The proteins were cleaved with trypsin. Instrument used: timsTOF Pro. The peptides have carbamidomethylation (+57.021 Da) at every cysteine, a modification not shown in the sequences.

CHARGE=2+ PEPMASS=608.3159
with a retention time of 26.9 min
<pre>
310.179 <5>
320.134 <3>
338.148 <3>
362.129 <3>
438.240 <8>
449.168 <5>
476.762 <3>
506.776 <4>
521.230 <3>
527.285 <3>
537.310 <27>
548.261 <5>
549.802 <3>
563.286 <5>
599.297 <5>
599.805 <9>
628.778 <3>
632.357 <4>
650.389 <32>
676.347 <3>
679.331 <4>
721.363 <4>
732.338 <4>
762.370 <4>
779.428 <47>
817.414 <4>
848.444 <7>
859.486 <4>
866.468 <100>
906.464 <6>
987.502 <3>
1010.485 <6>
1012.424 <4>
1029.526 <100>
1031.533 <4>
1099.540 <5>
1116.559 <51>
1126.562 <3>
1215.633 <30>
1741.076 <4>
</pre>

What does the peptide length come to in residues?
11 amino acid residues.

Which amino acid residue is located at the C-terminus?
Lysine, symbol K.

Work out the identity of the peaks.
ion	m/z
y2+	310.179
y4+	438.240
y5+	537.310
y6+	650.389
y7+	779.428
y8+	866.468
y9+	1029.526
y10+	1116.559
b6+	679.331
b9+	906.464
y8-H2O+	848.444
y10-NH3+	1099.540
b8-H2O+	817.414
parent-NH3++	599.805
parent+	1215.633

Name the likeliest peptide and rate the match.
1. VSYSELVGAYK (99%)

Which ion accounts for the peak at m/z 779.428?
The peak at m/z 779.428 is y7+: the last 7 residues (ELVGAYK), charge 1+.

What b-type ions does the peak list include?
b6 and b9.